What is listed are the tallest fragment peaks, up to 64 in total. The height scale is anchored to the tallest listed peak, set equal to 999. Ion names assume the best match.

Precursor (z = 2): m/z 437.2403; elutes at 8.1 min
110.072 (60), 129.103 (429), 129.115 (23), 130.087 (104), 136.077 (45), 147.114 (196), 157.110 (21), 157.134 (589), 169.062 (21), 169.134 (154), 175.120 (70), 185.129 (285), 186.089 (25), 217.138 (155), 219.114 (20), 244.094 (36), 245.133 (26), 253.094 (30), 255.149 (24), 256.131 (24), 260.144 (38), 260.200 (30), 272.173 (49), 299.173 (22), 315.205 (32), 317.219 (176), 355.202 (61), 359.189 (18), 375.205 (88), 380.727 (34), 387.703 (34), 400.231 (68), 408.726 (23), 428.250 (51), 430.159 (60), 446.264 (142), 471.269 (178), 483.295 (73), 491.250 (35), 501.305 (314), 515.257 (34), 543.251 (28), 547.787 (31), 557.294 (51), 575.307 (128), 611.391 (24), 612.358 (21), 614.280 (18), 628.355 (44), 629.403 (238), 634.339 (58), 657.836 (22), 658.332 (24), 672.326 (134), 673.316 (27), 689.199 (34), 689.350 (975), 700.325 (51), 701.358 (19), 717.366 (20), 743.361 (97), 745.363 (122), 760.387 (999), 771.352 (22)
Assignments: 147.11 y1 +K, 260.20 y2 +L, 317.22 y3 +G, 446.26 y4 +E, 575.31 y5 +E, 689.35 y6 +N, 760.39 y7 +A, 185.13 b2 +LA, 299.17 b3 +N, 614.28 b6 +EEG, 129.10 y1-H2O, 130.09 y1-NH3, 428.25 y4-H2O, 557.29 y5-H2O, 672.33 y6-NH3, 743.36 y7-NH3, 157.13 a2, 186.09 int AN, 244.09 int NE, 430.16 int NEEG
Rank 1: LANEEGLK - 99%
Elemental formula: C37H64N10O14 | Calculated mass: 872.4603 Da | Precursor mass error: +6.5 ppm | Bonds covered: 7 of 7 | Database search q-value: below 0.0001 | Taxon: Acididesulfobacillus acetoxydans | Precursor neutral mass: 872.466 Da

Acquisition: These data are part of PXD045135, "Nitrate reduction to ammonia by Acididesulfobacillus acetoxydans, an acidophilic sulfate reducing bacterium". The sample was taken from Acididesulfobacillus acetoxydans. Sample details: strain: DSM 29876; material: cells; medium: anoxic basal medium with glycerol and yeast extract; time: mid-exponential phase; treatment: nitrate as electron acceptor (20 mM nitrate). Protein digestion was performed with trypsin. Instrument: Orbitrap Exploris 480; fragmentation: HCD.